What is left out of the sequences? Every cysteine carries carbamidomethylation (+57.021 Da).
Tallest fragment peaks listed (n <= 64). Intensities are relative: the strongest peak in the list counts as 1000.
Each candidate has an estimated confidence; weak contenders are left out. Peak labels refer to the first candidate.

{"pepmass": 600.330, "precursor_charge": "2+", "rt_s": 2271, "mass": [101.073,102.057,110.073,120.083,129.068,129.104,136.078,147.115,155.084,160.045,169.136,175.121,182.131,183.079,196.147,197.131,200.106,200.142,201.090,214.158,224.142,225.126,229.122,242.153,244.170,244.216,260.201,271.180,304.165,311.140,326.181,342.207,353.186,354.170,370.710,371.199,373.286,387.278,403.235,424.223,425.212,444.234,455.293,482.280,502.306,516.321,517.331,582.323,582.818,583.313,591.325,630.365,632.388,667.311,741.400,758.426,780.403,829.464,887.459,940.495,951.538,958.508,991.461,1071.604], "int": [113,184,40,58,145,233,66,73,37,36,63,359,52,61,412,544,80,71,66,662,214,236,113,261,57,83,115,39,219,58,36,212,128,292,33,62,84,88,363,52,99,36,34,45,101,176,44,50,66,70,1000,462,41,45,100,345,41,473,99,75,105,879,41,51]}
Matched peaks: {"101.073": "a1", "102.057": "E immonium", "175.121": "y1", "183.079": "int(EA-H2O)", "200.106": "int(AQ)", "201.090": "int(EA)", "214.158": "a2", "224.142": "b2-H2O", "225.126": "b2-NH3", "229.122": "int(VE)", "242.153": "b2", "304.165": "y2", "342.207": "int(IVE)", "353.186": "b3-H2O", "354.170": "b3-NH3", "370.710": "y6-H2O++", "371.199": "b3", "403.235": "y3", "424.223": "b4-H2O", "425.212": "b4-NH3", "516.321": "y4", "591.325": "precursor-H2O++", "630.365": "y5", "667.311": "b6-NH3", "741.400": "y6-NH3", "758.426": "y6", "780.403": "b7-NH3", "829.464": "y7", "940.495": "y8-H2O", "958.508": "y8"}
Putative IDs: {"QIEAQNIVER": "very strong, 99%"}
Modifications: none
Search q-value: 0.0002
Observed mass: 1198.645 Da
Residues the ladder does not order: Q1-I2

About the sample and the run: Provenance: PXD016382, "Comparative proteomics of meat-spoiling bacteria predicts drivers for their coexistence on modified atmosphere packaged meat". The sample: material: bacterial cells; medium: meat simulation medium; time: exponential growth phase. The protein sample was treated with trypsin for digestion. The instrument in this experiment was Q Exactive HF-X; ions were fragmented by HCD.